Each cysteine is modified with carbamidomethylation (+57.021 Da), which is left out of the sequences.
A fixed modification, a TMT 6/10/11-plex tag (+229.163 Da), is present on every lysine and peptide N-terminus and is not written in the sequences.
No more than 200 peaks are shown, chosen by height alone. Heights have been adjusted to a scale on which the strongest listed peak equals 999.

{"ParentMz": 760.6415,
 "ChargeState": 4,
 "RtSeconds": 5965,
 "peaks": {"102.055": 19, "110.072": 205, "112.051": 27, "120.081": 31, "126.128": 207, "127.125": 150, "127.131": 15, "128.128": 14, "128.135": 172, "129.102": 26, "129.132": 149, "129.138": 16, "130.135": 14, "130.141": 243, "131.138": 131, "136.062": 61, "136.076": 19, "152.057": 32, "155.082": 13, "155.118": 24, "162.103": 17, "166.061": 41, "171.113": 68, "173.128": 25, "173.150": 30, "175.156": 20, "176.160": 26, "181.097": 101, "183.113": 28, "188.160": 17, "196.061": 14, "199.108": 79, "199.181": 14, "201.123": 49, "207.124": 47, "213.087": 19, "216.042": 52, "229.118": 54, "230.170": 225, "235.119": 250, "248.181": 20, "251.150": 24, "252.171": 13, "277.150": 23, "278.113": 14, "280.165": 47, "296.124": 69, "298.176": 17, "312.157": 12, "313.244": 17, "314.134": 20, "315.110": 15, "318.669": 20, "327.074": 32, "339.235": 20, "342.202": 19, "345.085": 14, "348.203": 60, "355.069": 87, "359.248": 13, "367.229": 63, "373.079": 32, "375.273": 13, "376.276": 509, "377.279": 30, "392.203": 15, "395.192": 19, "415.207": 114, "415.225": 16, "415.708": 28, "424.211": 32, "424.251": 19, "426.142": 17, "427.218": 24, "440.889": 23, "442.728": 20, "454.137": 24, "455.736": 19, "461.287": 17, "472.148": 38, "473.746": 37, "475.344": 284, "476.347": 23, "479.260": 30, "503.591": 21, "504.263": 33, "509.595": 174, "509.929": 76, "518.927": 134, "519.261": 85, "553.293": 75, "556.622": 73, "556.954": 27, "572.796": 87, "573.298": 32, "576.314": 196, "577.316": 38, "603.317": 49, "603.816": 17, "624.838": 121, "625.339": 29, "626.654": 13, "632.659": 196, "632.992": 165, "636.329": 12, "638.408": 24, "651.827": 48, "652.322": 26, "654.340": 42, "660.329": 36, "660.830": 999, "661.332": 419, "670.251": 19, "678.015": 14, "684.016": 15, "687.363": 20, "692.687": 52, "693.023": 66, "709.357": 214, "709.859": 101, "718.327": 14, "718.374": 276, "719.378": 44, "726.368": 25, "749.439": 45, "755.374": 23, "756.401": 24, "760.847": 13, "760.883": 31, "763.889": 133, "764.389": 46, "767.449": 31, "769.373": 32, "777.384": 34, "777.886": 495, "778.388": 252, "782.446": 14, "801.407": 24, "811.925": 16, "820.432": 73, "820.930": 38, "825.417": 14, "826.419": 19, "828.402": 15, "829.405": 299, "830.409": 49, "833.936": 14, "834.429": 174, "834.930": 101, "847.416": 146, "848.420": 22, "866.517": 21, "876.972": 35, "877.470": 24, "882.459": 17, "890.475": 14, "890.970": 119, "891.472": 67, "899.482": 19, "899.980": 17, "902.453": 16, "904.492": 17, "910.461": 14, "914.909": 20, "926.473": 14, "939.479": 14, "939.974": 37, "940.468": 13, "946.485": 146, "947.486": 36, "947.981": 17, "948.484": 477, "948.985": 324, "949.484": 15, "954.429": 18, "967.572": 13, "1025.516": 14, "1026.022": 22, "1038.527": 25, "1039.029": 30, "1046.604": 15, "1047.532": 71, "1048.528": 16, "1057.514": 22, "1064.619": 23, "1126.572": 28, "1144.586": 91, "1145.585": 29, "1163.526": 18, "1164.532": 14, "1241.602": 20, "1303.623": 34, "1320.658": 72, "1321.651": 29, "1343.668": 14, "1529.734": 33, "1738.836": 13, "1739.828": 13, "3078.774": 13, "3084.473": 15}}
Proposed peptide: HGETFTFRDPHLLDPTVEY[+79.9663]VK (99%)
Modified residues: phosphorylation on Y19
Chemical formula: C131[13C]8H210N31[15N]2O41P
Monoisotopic mass: 3038.5309 Da
Mass error: +2.0 ppm
Backbone bonds with an ion: 19 of 20
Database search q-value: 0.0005
Source protein: Breast cancer anti-estrogen resistance protein 3 (BCAR3, O75815)
Protein positions: 99-119
Precursor neutral mass: 3038.537 Da
Order taken from the database: F7-R8
Fragment annotation:
- b(9)++, 660.830
- y(1)+, 376.276
- b(11)++, 777.886
- b(14)++, 948.484
- b(9)++ M+1, 661.332
- b(14)++ M+1, 948.985
- y(4)-H2O+, 829.405
- y(2)+, 475.344
- y(3)+, 718.374
- b(11)++ M+1, 778.388
- PH internal, 235.119
- reporter, 130.141
- intact tag, 230.170
- b(10)++, 709.357
- reporter, 126.128
- immonium H, 110.072
- PHLLD internal, 576.314
- b(14)+++, 632.659
- b(12)++, 834.429
- reporter, 128.135
- b(14)+++ M+1, 632.992
- reporter, 127.125
- reporter, 129.132
- y(4)+, 847.416
- y(5)+, 946.485
- b(11)+++, 518.927
- reporter, 131.138
- b(13)++, 890.970
- y(4)-H2O++, 415.207
- PT-H2O internal, 181.097
- b(10)++ M+1, 709.859
- b(12)++ M+1, 834.930
- y(7)+, 1144.586
- EY[+79.9663]-H2O internal, 355.069
- y(7)++, 572.796
- b(11)+++ M+1, 519.261
- PT internal, 199.108
- b(3)+, 553.293
- b(12)+++, 556.622
- b(9)+, 1320.658
- y(6)+, 1047.532
- DPT-H2O internal, 296.124
- PT-CO internal, 171.113
- b(13)++ M+1, 891.472
- b(1)+, 367.229
- PHL internal, 348.203
- LD internal, 229.118
- immonium Y(ph), 216.042
- y(4)-H2O+ M+1, 830.409
- b(8)++, 603.317
- TV internal, 201.123
- b(9)-H2O++, 651.827
- PH-CO internal, 207.124
- PTV-H2O internal, 280.165
- y(3)+ M+1, 719.378
- b(4)+, 654.340
- VEY[+79.9663] internal, 472.148
- PHLLD internal M+1, 577.316
- y(5)++, 473.746
- b(14)-NH3++, 939.974
- y(5)+ M+1, 947.486
- b(9)-NH3+, 1303.623
- EY[+79.9663] internal, 373.079
- y(7)++ M+1, 573.298
- y(4)++, 424.211
- b(11)-NH3++, 769.373
- immonium F, 120.081
- HLLD internal, 479.260
- y(1)+ M+1, 377.279
- b(16)-H2O++ M+1, 1039.029
- y(7)+ M+1, 1145.585
- b(9)+ M+1, 1321.651
- y(7)-H2O+, 1126.572
- TV-H2O internal, 183.113
- y(4)-H2O++ M+1, 415.708
- b(12)+++ M+1, 556.954
- b(16)-H2O++, 1038.527
- TV-CO internal, 173.128
- VEY[+79.9663]-H2O internal, 454.137
- HL internal, 251.150
- LDPT internal, 427.218
- b(5)+, 801.407
- y(2)+ M+1, 476.347
- b(9)+++, 440.889
- b(3)++, 277.150
- y(4)+ M+1, 848.420
- y(8)-H2O+, 1241.602
- b(6)-H2O++, 442.728
- DPT internal, 314.134
- a(1)+, 339.235
- b(4)-H2O++, 318.669
- immonium Y, 136.076
- immonium E, 102.055
- b(2)+, 424.251
- DP internal, 213.087
- PTVEY[+79.9663] internal, 670.251
- LLD internal, 342.202
- PHLL internal, 461.287
- PTV internal, 298.176
- b(13)-NH3++, 882.459
- b(8)++ M+1, 603.816
- reporter, 129.138
- y(6)+ M+1, 1048.528
- y(11)++, 811.925
- b(6)+, 902.453
- b(5)-H2O++, 392.203
- b(14)++ M+2, 949.484
- reporter, 127.131
- reporter, 128.128
- b(14)-H2O++, 939.479
- b(12)-H2O++, 825.417
- reporter, 130.135
- EY[+79.9663]-CO internal, 345.085
- b(14)-NH3++ M+1, 940.468
- y(1)-NH3+, 359.248
- b(4)-H2O+, 636.329

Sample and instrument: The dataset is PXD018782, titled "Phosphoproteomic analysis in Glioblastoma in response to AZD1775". Species: Homo sapiens. The peptides result from digestion with trypsin. Fragmentation mode: HCD.